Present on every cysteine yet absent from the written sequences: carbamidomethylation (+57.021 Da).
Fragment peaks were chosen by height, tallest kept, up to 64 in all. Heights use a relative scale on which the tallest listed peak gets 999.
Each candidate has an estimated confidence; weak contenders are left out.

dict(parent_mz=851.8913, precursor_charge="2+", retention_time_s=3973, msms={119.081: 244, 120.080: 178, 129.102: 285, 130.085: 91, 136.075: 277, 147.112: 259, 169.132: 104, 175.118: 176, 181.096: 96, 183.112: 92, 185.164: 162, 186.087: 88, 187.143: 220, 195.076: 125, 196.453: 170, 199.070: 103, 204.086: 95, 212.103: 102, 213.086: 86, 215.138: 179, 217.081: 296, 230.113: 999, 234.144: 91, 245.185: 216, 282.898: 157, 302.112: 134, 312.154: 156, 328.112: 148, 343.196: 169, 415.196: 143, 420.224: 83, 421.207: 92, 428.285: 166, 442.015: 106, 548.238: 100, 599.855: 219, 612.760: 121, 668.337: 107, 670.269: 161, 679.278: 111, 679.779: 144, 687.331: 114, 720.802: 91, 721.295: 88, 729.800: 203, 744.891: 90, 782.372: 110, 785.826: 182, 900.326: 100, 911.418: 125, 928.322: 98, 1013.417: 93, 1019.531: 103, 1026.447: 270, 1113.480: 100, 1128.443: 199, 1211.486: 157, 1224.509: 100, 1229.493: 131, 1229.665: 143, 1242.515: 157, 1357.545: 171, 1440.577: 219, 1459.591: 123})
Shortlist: {"TQLSTHNEDSEDTLL": "secure, 99%"}
Theoretical neutral mass: 1701.7693 Da; Explained intensity: 39%; Bond coverage: 10 of 14; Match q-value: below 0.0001; Measured neutral mass: 1701.768 Da; Order taken from the database: T1-Q2, S4-H6
Fragment annotation:
  212.10 b2-H2O
  213.09 b2-NH3
  230.11 b2
  245.19 y2
  343.20 b3
  548.24 b10-H2O 2+
  612.76 b11-H2O 2+
  668.34 b6
  670.27 b12-H2O 2+
  679.28 b12 2+
  679.78 b12 2+ isotope
  720.80 b13-H2O 2+
  721.30 b13-NH3 2+
  729.80 b13 2+
  782.37 b7
  911.42 b8
  1026.45 b9
  1113.48 b10
  1224.51 b11-H2O
  1242.52 b11
  1357.55 b12
  1440.58 b13-H2O

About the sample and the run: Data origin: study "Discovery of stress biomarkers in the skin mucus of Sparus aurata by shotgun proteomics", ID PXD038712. Sample species: Sparus aurata. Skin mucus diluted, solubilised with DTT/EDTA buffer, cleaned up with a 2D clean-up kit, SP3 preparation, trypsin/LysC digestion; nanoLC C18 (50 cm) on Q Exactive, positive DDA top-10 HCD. Enzymatic digestion was performed using trypsin. The measurements were made on Q Exactive.